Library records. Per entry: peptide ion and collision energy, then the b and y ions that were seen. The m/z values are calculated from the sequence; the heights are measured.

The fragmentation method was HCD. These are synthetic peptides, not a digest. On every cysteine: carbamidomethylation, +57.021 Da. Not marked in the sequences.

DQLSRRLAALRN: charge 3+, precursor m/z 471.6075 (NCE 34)
(133.061, 999)(y1) (244.093, 749)(b2) (378.709, 437)(b6++) (402.246, 187)(y3)
(407.256, 187)(y7++) (473.283, 312)(y4) (506.288, 187)(b9++) (544.320, 250)(y5)
(562.830, 187)(b10++) (657.404, 125)(y6)

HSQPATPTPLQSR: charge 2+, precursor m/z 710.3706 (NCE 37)
(175.119, 50)(y1) (225.098, 490)(b2) (262.151, 30)(y2) (353.157, 140)(b3)
(390.210, 30)(y3) (399.727, 10)(y7++) (521.247, 20)(b5) (534.296, 20)(y10++)
(600.346, 120)(y5) (622.294, 20)(b6) (798.447, 400)(y7) (820.395, 20)(b8)
(899.495, 110)(y8) (970.532, 110)(y9) (1067.584, 999)(y10) (1195.643, 150)(y11)
(1282.675, 190)(y12)

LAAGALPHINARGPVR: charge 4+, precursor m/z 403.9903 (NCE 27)
(175.119, 20)(y1) (185.128, 80)(b2) (313.187, 30)(b4) (340.533, 20)(y9+++)
(372.884, 180)(y10+++) (384.224, 10)(b5) (385.225, 10)(y7++) (410.579, 30)(y11+++)
(441.767, 40)(y8++) (453.265, 60)(y13+++) (476.944, 130)(y14+++) (500.623, 40)(y15+++)
(510.297, 60)(y9++) (558.823, 999)(y10++) (615.365, 100)(y11++) (650.883, 50)(y12++)
(679.394, 190)(y13++) (714.913, 30)(y14++)

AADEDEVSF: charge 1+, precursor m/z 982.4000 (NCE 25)
(143.081, 20)(b2) (253.118, 60)(y2) (258.108, 100)(b3) (352.187, 20)(y3)
(387.151, 200)(b4) (481.229, 30)(y4) (502.178, 340)(b5) (631.221, 999)(b6)
(730.289, 849)(b7) (817.321, 240)(b8) (840.326, 10)(y7)